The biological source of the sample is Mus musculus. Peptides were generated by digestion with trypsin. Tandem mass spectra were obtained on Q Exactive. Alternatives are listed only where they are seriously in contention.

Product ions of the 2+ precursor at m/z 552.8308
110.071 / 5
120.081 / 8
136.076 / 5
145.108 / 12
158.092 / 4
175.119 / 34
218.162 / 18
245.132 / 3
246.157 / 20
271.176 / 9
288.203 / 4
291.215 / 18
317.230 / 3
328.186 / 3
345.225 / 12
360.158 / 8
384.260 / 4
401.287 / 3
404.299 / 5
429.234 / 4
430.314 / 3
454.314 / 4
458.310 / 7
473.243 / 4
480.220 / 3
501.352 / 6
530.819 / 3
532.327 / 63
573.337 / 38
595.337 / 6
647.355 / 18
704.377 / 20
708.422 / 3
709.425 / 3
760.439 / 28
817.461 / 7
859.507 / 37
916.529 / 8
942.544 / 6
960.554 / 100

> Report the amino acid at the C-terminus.
The residue is arginine (R).

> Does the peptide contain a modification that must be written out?
Yes, it has an iTRAQ 4-plex tag on the N-terminus.

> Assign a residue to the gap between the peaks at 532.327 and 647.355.
For a gap of 115.028, the match is aspartate (D), with residue mass 115.027.

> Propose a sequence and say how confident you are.
[+144.1021]-TVLDMLIR [secure]

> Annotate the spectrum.
145.108 → cleaved tag
158.092 → y1-NH3
175.119 → y1
218.162 → a1
245.132 → int ML
246.157 → b1
271.176 → y2-NH3
288.203 → y2
317.230 → a2
328.186 → int VLD
345.225 → b2
360.158 → int LDM
384.260 → y3-NH3
401.287 → y3
430.314 → a3
458.310 → b3
473.243 → int LDML
532.327 → y4
573.337 → b4
647.355 → y5
704.377 → b5
760.439 → y6
817.461 → b6
859.507 → y7

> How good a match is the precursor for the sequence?
The calculated value is m/z 552.8320, and the resulting error is -2.2 ppm.

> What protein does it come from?
Radial spoke head protein 3 homolog A (Rsph3a, Q3UFY4), residues 438 to 445; number of other genes with the same peptide: 1.